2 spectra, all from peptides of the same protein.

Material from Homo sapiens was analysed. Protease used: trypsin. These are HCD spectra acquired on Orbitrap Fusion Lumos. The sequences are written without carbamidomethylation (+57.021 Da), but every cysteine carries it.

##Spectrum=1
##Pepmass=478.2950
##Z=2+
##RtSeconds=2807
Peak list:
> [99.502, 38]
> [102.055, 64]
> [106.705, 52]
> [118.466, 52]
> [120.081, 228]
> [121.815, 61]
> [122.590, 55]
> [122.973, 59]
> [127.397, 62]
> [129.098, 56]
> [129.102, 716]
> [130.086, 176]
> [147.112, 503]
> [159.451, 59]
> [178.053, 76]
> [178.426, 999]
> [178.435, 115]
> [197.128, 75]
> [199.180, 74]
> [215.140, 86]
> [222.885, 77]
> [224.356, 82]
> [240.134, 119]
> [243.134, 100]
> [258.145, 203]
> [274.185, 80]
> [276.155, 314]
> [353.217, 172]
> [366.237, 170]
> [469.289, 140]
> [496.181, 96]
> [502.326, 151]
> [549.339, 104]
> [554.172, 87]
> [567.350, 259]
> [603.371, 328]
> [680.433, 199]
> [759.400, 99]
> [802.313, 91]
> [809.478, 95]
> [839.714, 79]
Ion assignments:
102.055	immonium E
129.102	y1-H2O
130.086	y1-NH3
147.112	y1
197.128	a2
215.140	TL internal
243.134	IE internal
258.145	y2-H2O
276.155	y2
353.217	b3
366.237	y6++
469.289	parent-H2O++
502.326	y4
549.339	b5-H2O
567.350	b5
603.371	y5
680.433	b6
809.478	b7
Top candidate: [-17.0265]-QIKTLIEK 0.99

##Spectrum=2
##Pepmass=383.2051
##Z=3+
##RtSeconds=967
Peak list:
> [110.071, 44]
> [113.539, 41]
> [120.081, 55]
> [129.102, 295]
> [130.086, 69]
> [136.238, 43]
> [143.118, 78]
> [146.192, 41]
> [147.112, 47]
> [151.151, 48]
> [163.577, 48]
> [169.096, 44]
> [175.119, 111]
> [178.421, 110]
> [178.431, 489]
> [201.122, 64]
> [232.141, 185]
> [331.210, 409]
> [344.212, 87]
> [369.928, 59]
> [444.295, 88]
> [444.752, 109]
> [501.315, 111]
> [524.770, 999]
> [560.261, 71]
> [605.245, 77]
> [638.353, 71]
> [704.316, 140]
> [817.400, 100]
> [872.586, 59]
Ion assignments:
175.119	y1
232.141	y2
331.210	y3
444.295	y4
444.752	y9++
501.315	y5
524.770	y10++
560.261	b5
704.316	b7
817.400	b8
Top candidate: VCRSGSGLVGR 0.99

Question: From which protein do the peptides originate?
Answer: Clusterin (CLU, P10909).

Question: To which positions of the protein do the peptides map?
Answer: QIKTLIEK (55-62), VCRSGSGLVGR (128-138).

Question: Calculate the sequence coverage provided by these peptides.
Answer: The covered part amounts to 19 of 449 residues (4%).